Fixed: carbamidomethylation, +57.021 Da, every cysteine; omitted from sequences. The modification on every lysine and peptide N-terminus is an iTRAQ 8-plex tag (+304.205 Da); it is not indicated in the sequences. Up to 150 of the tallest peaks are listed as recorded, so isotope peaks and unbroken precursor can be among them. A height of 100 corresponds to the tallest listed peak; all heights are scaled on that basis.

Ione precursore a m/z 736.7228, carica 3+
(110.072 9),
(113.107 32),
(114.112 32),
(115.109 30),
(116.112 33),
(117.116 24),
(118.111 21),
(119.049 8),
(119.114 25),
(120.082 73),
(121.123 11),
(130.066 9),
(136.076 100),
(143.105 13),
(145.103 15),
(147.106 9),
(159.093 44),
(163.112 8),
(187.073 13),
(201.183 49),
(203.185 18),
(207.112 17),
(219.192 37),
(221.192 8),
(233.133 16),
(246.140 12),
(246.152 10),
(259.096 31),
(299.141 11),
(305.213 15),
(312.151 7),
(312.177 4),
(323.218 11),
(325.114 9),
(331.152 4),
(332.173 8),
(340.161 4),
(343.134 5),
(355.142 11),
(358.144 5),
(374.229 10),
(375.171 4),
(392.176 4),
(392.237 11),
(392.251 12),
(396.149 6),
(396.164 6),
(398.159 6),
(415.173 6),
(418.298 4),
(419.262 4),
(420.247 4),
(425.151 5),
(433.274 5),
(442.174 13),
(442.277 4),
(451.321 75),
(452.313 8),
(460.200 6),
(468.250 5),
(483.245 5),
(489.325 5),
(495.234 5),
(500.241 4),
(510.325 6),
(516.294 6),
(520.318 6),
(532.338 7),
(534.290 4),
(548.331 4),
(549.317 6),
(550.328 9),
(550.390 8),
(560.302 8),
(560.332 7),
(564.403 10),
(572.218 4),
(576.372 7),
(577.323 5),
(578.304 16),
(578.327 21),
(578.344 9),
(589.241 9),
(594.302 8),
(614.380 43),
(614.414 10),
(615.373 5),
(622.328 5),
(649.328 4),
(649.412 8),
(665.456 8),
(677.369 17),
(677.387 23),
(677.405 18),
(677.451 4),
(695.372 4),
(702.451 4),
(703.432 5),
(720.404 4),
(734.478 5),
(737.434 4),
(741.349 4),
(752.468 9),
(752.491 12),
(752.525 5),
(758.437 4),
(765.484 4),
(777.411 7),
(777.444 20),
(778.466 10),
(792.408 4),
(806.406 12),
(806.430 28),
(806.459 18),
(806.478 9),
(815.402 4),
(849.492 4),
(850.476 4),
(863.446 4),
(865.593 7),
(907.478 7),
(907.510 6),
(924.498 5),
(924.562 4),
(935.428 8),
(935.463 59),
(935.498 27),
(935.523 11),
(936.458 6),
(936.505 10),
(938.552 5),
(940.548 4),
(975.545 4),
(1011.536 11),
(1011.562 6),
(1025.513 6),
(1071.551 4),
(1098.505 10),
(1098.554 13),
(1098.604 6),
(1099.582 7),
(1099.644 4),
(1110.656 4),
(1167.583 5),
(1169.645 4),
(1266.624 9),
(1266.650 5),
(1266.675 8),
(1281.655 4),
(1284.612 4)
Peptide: SWVEEYVSFYYK (prob. 0.99)
Calculated monoisotopic mass: 2207.1400 Da
Cleavages seen: 11 of 11
Neutral mass: 2207.147 Da
Stretches of unproven order: none
Peak annotations:
113.107  tag reporter
114.112  tag reporter
115.109  tag reporter
116.112  tag reporter
117.116  tag reporter
118.111  tag reporter
119.114  tag reporter
121.123  tag reporter
136.076  imm Y
159.093  imm W
305.213  whole tag
392.251  b_1
451.321  y_1
550.328  a_2
560.302  b_2-H2O
578.327  b_2
614.380  y_2
677.387  b_3
777.444  y_3
806.430  b_4
907.478  y_4-NH3
924.498  y_4
935.463  b_5
1011.536  y_5
1098.554  b_6
1266.624  b_8-H2O
1284.612  b_8

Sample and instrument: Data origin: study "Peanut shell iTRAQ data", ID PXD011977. Material from Arachis hypogaea was analysed. Experimental condition: run type: fraction series; material: shell; extract: high-pH reversed-phase peptide fraction; itraq channels: mixed treatment conditions. Protease: trypsin. Instrument | TripleTOF 5600.